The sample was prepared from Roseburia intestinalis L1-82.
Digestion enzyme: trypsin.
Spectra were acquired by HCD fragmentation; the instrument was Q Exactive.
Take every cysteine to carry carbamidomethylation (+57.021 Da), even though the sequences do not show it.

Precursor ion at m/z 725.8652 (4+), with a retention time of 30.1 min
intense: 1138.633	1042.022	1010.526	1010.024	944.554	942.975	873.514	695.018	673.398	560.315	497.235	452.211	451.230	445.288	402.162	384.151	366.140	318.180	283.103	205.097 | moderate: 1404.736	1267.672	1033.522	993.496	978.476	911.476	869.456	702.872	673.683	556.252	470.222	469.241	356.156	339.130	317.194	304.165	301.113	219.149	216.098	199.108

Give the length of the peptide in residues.
The peptide has 27 residues.

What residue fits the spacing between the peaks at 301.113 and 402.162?
Gap: 101.049 | Match: threonine (T) | Residue mass: 101.048

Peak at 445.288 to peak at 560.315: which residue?
The distance between the peaks is 115.027, which fits the residue mass of aspartate (D), 115.027.

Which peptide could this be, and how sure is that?
EGNTIGFVPTM(ox)GYLHEGHASLIDAARK
Confidence: 99%

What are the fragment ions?
- 199.11: int PT
- 205.10: int GF
- 216.10: int NT
- 283.10: b3-H2O
- 301.11: b3
- 304.17: int GFV
- 318.18: int IGF
- 384.15: b4-H2O
- 402.16: b4
- 445.29: y4
- 497.24: b5-H2O
- 560.32: y5
- 673.40: y6
- 695.02: y19^3+
- 702.87: y13^2+
- 869.46: y16^2+
- 873.51: y8
- 942.98: y17^2+
- 944.55: y9
- 993.50: y18^2+
- 1010.02: y19-CH4SO^2+
- 1010.53: y19-CH4SO^2+ 13C
- 1042.02: y19^2+
- 1138.63: y11
- 1267.67: y12
- 1404.74: y13

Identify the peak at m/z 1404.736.
That's y13 at m/z 1404.736, in other words the last 13 residues (HEGHASLIDAARK), charge 1+.

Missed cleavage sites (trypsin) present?
1 missed: after R26.

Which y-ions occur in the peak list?
y4, y5, y6, y8, y9, y11, y12, y13, y16, y17, y18 and y19.

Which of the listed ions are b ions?
b3 and b4.